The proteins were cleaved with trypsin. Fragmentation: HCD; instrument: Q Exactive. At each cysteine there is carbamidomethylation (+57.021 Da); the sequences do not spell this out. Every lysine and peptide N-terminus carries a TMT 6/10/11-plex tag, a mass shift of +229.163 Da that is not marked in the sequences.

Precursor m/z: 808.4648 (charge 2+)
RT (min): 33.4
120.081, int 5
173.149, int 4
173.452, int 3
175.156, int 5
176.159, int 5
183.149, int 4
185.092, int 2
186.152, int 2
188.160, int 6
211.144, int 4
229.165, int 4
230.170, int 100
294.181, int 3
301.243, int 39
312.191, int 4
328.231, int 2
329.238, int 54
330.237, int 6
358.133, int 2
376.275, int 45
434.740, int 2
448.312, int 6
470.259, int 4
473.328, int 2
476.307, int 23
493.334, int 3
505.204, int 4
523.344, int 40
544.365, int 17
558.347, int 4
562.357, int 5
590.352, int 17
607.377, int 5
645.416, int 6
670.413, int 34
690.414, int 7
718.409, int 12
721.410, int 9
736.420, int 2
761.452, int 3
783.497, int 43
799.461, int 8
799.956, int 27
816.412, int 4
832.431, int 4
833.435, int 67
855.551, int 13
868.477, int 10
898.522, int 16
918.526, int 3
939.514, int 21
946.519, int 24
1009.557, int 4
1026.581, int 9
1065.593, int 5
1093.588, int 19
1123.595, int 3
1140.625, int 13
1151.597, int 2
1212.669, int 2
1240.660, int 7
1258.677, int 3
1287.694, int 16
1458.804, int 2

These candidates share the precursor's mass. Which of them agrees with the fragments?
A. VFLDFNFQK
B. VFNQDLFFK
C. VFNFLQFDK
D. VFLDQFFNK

Selected: B, VFNQDLFFK. Counting the matched b and y ions gives 6 for A, 16 for B, 8 for C and 6 for D.

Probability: 99%
Fragment ions: 230.170 tag ion, 833.435 b5, 329.238 b1, 376.275 y1, 783.497 y4, 523.344 y2, 301.243 a1, 670.413 y3, 799.956 p-NH3 2+, 946.519 b6, 476.307 b2, 1093.588 b7, 590.352 b3, 898.522 y5, 1287.694 y8, 1140.625 y7, 718.409 b4, 1026.581 y6, 799.461 p-H2O 2+, 1240.660 b8, 690.414 a4, 448.312 a2, 1065.593 a7, 562.357 a3, 120.081 imm F, 816.412 b5-NH3, 505.204 int FNQD, 1009.557 y6-NH3, 918.526 a6, 1123.595 y7-NH3, 358.133 int NQD, 1212.669 a8